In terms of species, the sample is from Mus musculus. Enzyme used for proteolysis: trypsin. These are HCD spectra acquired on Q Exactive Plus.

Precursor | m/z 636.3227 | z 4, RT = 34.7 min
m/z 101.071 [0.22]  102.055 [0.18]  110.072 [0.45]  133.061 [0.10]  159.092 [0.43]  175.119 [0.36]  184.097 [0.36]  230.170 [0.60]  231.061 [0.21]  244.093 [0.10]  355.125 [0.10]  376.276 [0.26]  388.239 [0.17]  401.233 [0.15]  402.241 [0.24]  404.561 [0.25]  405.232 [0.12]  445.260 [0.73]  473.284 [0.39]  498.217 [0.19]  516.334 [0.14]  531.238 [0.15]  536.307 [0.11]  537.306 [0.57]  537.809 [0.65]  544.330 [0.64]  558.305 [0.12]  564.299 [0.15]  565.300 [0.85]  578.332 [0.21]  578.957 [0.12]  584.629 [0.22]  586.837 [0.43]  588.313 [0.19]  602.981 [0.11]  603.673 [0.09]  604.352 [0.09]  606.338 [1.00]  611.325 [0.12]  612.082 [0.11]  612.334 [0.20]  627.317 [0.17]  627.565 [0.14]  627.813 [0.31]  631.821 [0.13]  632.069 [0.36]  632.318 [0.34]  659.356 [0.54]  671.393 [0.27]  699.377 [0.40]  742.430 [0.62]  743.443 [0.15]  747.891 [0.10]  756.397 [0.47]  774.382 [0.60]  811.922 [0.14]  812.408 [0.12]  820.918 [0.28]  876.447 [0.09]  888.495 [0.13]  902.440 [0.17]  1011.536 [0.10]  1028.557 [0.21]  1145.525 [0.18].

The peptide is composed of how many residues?
Number of residues: 18.

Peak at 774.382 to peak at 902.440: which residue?
The difference is 128.058, which corresponds to glutamine (Q), residue mass 128.059.

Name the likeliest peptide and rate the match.
[TMT6plex]-SAGVDDQENWHEGK[TMT6plex]ENIR - secure, 98%

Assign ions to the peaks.
175.119: y1, 402.241: y3, 473.284: y6²⁺, 537.809: y7²⁺, 606.338: y8²⁺, 404.561: y8³⁺, 699.377: y9²⁺, 756.397: y10²⁺, 820.918: y11²⁺, 388.239: b2, 445.260: b3, 544.330: b4, 659.356: b5, 774.382: b6, 902.440: b7, 1145.525: b9, 747.891: y10-NH3²⁺, 811.922: y11-H2O²⁺, 812.408: y11-NH3²⁺, 516.334: a4, 631.821: precursor-H2O⁴⁺, 632.069: precursor-NH3⁴⁺, 231.061: DD internal, 244.093: DQ internal, 101.071: Imm-Q, 102.055: Imm-E, 110.072: Imm-H, 159.092: Imm-W, 230.170: cleaved tag, 632.318: precursor-NH3⁴⁺ isotope

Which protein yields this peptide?
Cytosol aminopeptidase (Lap3, Q9CPY7), residues 105 to 122.

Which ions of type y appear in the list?
y1, y3, y6, y7, y8, y9, y10 and y11.

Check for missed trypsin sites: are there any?
1 in total, after K14.

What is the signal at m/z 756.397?
You are looking at y10²⁺ at m/z 756.397, which corresponds to the last 10 residues (NWHEGKENIR), charge 2+.